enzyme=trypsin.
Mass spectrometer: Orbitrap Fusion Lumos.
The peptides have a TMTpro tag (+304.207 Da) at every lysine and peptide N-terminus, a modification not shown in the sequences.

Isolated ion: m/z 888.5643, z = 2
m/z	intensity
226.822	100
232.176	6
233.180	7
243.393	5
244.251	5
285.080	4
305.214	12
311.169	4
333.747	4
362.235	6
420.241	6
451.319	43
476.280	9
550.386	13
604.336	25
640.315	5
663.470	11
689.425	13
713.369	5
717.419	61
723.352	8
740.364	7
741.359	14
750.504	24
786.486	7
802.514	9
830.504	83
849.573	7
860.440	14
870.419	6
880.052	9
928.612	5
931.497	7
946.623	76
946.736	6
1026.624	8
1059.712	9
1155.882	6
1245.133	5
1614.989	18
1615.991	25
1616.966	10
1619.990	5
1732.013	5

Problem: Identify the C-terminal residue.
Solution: Lysine, K.

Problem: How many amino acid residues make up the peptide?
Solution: A total of 11 residues.

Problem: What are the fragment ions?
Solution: y1 +K at 451.32, y2 +V at 550.39, y3 +L at 663.47, y4 +S at 750.50, y5 +V at 849.57, y6 +P at 946.62, y7 +L at 1059.71, b1 +G at 362.24, b2 +N at 476.28, b3 +Q at 604.34, b4 +L at 717.42, b5 +L at 830.50, b7 +PV at 1026.62, y6-18 at 928.61, a4 at 689.43, a5 at 802.51, precursor-17(2+) at 880.05, intact tag at 305.21

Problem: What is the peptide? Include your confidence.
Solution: GNQLLPVSLVK (confidence 99%)

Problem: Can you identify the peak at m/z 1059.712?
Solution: The peak at m/z 1059.712 comes from y7, that is, the last 7 residues (LPVSLVK), charge 1+.

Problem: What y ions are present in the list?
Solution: y1, y2, y3, y4, y5, y6 and y7.